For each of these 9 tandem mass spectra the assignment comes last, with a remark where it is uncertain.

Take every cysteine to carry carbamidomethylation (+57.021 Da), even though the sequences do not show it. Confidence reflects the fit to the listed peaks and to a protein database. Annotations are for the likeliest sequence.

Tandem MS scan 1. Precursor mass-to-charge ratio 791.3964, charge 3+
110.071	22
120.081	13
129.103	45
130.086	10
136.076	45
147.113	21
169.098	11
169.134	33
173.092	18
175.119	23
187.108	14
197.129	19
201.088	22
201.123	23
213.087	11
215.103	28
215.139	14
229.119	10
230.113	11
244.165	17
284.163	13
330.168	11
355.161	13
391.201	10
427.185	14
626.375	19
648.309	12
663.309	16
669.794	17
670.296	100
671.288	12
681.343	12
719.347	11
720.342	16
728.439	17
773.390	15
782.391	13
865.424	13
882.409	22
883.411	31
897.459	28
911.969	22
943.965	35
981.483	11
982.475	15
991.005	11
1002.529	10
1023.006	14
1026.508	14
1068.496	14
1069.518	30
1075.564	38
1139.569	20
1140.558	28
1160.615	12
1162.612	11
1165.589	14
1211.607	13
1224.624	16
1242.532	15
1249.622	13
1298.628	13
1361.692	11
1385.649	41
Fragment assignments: 129.103 = y1-H2O, 943.965 = y16^2, 215.103 = b2, 110.071 = Imm-H, 911.969 = y16-CH4SO^2, 147.113 = y1, 244.165 = y2, 1224.624 = y10, 187.108 = a2, 1023.006 = y18^2, 1160.615 = y10-CH4SO, 681.343 = y11^2, 991.005 = y18-CH4SO^2, 1361.692 = y11, 391.201 = y3, 130.086 = y1-NH3
Possible peptides: {"VDISAPDVDVHGPDWHLKM[Oxidation]PK": 0.90}
Mods: oxidation on M19 | Molecular formula: C106H162N28O32S | Precursor error: +1.8 ppm | Intensity explained: 24%

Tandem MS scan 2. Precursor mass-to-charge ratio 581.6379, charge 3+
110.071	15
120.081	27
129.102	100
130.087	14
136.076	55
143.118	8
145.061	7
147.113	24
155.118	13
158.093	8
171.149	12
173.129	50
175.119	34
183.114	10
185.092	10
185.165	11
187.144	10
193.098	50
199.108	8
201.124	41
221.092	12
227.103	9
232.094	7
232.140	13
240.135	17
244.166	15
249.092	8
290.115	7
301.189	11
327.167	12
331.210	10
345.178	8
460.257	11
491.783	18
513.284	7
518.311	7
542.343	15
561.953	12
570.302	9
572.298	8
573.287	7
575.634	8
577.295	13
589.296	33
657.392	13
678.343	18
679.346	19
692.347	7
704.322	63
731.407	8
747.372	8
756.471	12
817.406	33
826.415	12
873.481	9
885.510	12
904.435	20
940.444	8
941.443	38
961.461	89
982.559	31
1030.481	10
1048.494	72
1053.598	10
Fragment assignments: 129.102 = y1-H2O, 982.559 = y9, 147.113 = y1, 491.783 = y9^2, 244.166 = y2, 130.087 = y1-NH3, 657.392 = y6, 885.510 = y8, 756.471 = y7, 301.189 = y3, 1053.598 = y10, 575.634 = parent-H2O^3, 249.092 = a2
Possible peptides: {"M[Oxidation]EGDLKAPEVDIKGPK": 0.90}
Mods: oxidation on M1 | Molecular formula: C75H127N19O26S | Precursor error: -0.1 ppm | Intensity explained: 22%

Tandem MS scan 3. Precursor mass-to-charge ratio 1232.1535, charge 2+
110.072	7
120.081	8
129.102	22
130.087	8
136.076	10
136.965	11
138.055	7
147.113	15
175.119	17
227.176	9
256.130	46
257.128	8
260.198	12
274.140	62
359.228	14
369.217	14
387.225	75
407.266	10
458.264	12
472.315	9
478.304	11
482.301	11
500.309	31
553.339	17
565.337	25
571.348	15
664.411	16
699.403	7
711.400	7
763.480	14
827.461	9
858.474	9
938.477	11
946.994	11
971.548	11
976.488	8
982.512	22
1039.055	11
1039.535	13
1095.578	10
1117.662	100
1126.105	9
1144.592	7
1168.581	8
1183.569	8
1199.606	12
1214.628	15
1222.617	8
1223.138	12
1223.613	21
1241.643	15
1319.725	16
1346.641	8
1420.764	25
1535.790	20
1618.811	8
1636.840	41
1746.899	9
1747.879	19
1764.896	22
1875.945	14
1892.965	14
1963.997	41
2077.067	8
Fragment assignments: 1117.662 = y10, 387.225 = b4, 274.140 = b3, 256.130 = b3-H2O, 1636.840 = y15, 1963.997 = y18, 500.309 = b5, 1420.764 = y13, 565.337 = y5, 129.102 = y1-H2O, 1764.896 = y16, 982.512 = y18^2, 1535.790 = y14, 1747.879 = y16-NH3, 553.339 = b6-H2O, 1319.725 = y12, 664.411 = y6, 571.348 = b6, 147.113 = y1, 369.217 = b4-H2O, 359.228 = a4, 763.480 = y7, 1875.945 = y17-NH3, 1892.965 = y17, 1223.138 = parent-H2O^2, 260.198 = y2, 478.304 = y4, 482.301 = b5-H2O, 938.477 = y17-NH3^2, 946.994 = y17^2, 1039.055 = y19^2, 1095.578 = y20^2, 407.266 = y3, 472.315 = a5, 1746.899 = y16-H2O, 227.176 = internal-LI, 827.461 = b8, 2077.067 = y19, 1618.811 = y15-H2O, 1346.641 = b13, 120.081 = Imm-F, 130.087 = y1-NH3, 699.403 = b7, 1144.592 = b11
Possible peptides: {"SSVLIAQQTDTSDPEKVVSAFLK": 0.99}
Mods: none | Molecular formula: C108H179N27O38 | Precursor error: +0.8 ppm | Intensity explained: 80%

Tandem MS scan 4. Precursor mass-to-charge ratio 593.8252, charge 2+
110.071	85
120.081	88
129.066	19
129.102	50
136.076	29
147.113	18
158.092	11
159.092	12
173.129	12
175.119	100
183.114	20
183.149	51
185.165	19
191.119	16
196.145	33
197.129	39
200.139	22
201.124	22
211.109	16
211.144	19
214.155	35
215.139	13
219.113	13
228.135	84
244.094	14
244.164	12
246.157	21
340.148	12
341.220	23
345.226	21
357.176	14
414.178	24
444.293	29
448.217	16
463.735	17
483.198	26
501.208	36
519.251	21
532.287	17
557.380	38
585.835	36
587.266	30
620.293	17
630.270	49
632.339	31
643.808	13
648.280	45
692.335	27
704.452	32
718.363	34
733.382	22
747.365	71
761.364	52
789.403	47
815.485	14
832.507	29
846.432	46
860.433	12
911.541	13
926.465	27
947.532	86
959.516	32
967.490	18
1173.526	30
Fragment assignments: 175.119 = y1, 228.135 = b2, 747.365 = y7, 846.432 = y8, 959.516 = y9, 632.339 = y6, 341.220 = b3, 200.139 = a2, 519.251 = y5, 211.109 = b2-NH3, 448.217 = y4, 357.176 = internal-DLAG, 158.092 = y1-NH3
Possible peptides: {"INLVDLAGSER": 0.50, "LNLVDLAGSER": 0.50}
I/L variants: identical fragment masses.

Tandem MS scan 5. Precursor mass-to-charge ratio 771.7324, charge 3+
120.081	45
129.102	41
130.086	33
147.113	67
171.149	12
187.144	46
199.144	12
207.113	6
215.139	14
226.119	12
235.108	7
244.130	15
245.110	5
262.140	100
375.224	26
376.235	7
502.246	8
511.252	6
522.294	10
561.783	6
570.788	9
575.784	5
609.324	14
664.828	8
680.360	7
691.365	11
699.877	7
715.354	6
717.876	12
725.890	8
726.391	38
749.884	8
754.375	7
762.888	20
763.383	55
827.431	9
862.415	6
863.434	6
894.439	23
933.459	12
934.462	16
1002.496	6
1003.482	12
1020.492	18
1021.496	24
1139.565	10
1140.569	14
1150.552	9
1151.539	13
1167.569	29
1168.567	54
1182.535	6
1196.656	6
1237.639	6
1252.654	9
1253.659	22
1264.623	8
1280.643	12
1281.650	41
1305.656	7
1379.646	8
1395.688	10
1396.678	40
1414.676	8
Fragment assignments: 147.113 = y1, 129.102 = y1-H2O, 1281.650 = b12-NH3, 130.086 = y1-NH3, 894.439 = y15^2, 171.149 = a2, 1280.643 = b12-H2O, 199.144 = b2
Possible peptides: {"VVIVDPETGKEMSVYEAYRK": 0.60}

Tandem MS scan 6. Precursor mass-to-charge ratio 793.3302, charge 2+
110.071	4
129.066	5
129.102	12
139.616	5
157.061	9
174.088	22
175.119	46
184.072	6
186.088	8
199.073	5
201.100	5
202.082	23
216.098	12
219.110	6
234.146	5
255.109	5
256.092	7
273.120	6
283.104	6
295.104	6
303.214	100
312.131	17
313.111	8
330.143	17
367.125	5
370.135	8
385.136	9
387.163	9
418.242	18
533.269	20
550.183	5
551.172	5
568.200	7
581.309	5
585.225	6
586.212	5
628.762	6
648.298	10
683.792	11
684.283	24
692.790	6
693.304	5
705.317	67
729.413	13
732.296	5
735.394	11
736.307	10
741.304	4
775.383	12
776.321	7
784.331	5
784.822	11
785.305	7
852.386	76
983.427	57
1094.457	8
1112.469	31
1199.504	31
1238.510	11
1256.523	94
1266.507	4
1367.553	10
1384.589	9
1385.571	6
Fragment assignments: 303.214 = y2, 1256.523 = y11, 852.386 = y7, 705.317 = y6, 983.427 = y8, 175.119 = y1, 1112.469 = y9, 1199.504 = y10, 684.283 = y12-NH3^2, 202.082 = b2, 174.088 = a2, 533.269 = y4, 418.242 = y3, 312.131 = b3-H2O, 330.143 = b3, 216.098 = internal-SQ, 784.822 = parent-NH3^2, 683.792 = y12-H2O^2, 1238.510 = y11-H2O, 736.307 = y13^2, 1367.553 = y12-NH3, 648.298 = y5, 1384.589 = y12, 387.163 = b4, 370.135 = b4-NH3, 313.111 = b3-NH3, 186.088 = internal-QG, 1094.457 = y9-H2O, 273.120 = internal-SQG, 628.762 = y11^2, 585.225 = b6-H2O, 692.790 = y12^2, 184.072 = b2-H2O, 784.331 = parent-H2O^2, 586.212 = b6-NH3, 255.109 = internal-SQG-H2O
Possible peptides: {"NSQGSEMFGDDDKR": 0.99}
Mods: none | Molecular formula: C62H96N20O27S | Precursor error: -1.0 ppm | Intensity explained: 81%

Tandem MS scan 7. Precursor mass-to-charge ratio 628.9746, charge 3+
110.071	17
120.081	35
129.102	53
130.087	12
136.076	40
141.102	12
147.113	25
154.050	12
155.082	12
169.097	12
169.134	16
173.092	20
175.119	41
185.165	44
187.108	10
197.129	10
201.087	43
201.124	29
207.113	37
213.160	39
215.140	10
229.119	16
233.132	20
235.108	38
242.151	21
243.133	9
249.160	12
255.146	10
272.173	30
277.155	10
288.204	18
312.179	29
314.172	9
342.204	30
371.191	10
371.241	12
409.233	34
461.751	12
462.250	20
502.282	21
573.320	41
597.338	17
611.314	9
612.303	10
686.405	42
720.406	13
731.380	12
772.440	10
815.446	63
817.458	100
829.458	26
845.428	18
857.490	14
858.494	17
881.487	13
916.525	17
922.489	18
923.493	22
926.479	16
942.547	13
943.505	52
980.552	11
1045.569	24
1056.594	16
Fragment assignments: 129.102 = y1-H2O, 120.081 = Imm-F, 147.113 = y1, 233.132 = a2, 130.087 = y1-NH3, 277.155 = y2-NH3, 197.129 = b2-CH4SO
Possible peptides: {"M[Oxidation]LVLDEADEM[Oxidation]LNKGFK": 0.60}

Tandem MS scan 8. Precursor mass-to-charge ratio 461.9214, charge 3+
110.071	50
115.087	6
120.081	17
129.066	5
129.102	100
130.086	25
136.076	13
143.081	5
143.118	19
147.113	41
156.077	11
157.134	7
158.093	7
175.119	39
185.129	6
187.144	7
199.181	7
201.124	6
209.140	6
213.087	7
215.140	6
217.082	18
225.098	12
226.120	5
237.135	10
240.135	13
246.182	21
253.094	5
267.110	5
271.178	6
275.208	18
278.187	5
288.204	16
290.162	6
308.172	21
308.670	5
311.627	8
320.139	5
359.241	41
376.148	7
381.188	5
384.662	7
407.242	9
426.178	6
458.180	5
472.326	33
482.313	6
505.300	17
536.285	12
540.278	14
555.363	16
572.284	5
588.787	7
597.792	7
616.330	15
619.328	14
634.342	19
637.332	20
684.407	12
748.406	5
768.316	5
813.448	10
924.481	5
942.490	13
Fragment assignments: 129.102 = y1-H2O, 110.071 = Imm-H, 147.113 = y1, 130.086 = y1-NH3, 308.172 = b3, 637.332 = b6, 143.118 = a2, 634.342 = y5, 275.208 = y2, 505.300 = y4, 616.330 = y5-H2O, 619.328 = b11^2, 536.285 = b5, 407.242 = b4, 290.162 = b3-H2O, 308.670 = y5-H2O^2
Possible peptides: {"GIHVETLETEKK": 0.99}
Mods: none | Molecular formula: C60H102N16O21 | Precursor error: +1.3 ppm | Intensity explained: 44%

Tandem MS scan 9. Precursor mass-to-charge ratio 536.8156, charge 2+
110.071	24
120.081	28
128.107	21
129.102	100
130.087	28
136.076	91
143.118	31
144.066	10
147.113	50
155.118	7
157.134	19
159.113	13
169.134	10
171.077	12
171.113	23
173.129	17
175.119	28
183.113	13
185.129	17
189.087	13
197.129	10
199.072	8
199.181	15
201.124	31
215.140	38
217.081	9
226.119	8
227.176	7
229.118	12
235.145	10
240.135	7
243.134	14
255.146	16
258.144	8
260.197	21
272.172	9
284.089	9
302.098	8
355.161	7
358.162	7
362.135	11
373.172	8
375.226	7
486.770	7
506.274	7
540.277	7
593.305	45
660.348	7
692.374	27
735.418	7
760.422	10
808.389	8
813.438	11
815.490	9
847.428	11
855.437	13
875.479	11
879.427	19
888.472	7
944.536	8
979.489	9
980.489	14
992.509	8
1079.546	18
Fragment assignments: 129.102 = y1-H2O, 147.113 = y1, 130.087 = y1-NH3, 260.197 = y2, 813.438 = b7, 815.490 = y7, 258.144 = b2, 373.172 = b3, 944.536 = y8, 240.135 = b2-H2O, 355.161 = b3-H2O, 375.226 = y3
Possible peptides: {"KEDLLVDLK": 0.90}
Mods: none | Molecular formula: C48H85N11O16 | Precursor error: -0.9 ppm | Intensity explained: 24%

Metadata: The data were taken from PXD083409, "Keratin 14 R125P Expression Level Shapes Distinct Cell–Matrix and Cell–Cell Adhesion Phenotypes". Derived from Homo sapiens. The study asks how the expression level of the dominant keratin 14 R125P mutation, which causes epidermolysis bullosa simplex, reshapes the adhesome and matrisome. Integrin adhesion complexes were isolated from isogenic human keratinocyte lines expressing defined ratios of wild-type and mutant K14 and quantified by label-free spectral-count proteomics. Cells grown 72 h, crosslinked with DTBP, lysed in RIPA, cell bodies washed off, adhesion complexes scraped, acetone-precipitated, in-gel trypsin digested; nanoLC-MS/MS (UltiMate 3000, Q Exactive HF, 60 min gradient), Mascot/Scaffold spectral counting. Experimental condition: material: integrin adhesion complexes from keratinocytes; time: 72 h culture; extract: DTBP-crosslinked integrin adhesion complex isolation, in-gel trypsin digestion. Digestion: trypsin. Acquisition instrument: Q Exactive HF.